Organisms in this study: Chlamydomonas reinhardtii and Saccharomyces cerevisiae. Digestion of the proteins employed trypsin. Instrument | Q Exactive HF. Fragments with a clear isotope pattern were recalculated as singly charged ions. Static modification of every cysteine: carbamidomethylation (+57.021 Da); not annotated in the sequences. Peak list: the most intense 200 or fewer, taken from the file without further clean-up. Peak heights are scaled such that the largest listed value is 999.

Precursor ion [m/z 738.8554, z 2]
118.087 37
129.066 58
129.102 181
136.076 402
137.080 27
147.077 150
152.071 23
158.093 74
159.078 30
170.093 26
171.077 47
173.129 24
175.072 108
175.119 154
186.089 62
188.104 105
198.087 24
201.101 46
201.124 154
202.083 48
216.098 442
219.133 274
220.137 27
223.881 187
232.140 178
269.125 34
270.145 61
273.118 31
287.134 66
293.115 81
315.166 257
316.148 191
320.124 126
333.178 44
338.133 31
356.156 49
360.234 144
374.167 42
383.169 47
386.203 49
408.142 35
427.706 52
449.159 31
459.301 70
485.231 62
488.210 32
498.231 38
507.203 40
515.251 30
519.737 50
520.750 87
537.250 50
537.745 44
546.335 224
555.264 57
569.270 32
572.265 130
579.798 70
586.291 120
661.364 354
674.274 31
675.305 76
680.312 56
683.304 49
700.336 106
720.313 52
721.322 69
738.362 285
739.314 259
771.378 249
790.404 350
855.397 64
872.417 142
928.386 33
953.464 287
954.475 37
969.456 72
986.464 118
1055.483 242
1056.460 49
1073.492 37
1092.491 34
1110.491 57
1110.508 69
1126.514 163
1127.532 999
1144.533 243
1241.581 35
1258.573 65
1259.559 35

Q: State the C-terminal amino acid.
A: V (valine).

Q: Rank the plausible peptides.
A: KGNNTANATNSANTV (confidence 99%)

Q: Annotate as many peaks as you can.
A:
mz,ion
118.087,y1
201.124,y2-H2O
219.133,y2
220.137,y2 13C
269.125,int NTA-H2O
273.118,int NSA
287.134,int NTA
315.166,y3-H2O
316.148,y3-NH3
333.178,y3
374.167,int ATNS
386.203,y4-H2O
427.706,b9-H2O 2+
498.231,b5-NH3
515.251,b5
537.250,b11 2+
569.270,b6-NH3
586.291,b6
680.312,b14 2+
683.304,b7-NH3
700.336,b7
771.378,b8
855.397,b9-NH3
872.417,b9
986.464,b10
1055.483,b11-H2O
1056.460,b11-NH3
1073.492,b11
1126.514,b12-H2O
1144.533,b12
1258.573,b13